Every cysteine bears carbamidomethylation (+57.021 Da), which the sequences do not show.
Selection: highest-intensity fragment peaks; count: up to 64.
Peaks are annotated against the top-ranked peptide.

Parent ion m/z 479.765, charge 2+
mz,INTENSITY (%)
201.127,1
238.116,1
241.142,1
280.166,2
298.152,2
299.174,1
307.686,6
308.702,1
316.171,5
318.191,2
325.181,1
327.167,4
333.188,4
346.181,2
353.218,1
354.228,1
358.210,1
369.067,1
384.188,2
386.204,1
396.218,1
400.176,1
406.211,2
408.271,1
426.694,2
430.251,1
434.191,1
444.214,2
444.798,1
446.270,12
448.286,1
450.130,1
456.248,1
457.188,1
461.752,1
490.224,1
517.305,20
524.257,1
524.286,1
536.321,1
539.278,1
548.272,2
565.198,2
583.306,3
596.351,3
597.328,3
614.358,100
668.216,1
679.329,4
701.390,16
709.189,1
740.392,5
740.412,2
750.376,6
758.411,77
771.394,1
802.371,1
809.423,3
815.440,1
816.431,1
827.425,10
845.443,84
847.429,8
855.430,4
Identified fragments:
- y3, 333.188
- y4, 446.270
- y5, 517.305
- y6, 614.358
- y6++, 307.686
- y7, 701.390
- y8, 758.411
- y9, 845.443
- y6-H2O, 596.351
- y6-NH3, 597.328
- y9-H2O, 827.425
- b4-H2O, 327.167
- int(PALA), 353.218
Peptide: LSGSPALASR
Reliability: 99%
Modified residues: none; Chemical formula: C40H71N13O14; Calculated mass: 957.5243 Da; Species: Bos taurus; Precursor neutral mass: 957.515 Da; Order not shown by the fragments: A8-R10

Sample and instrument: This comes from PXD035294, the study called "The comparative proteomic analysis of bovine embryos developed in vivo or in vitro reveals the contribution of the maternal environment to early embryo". Sample: Bos taurus. Experimental condition: material: pool of 4 embryos; time: 8-12 cell stage. Proteins were subjected to digestion with trypsin. Note that the instrument was timsTOF.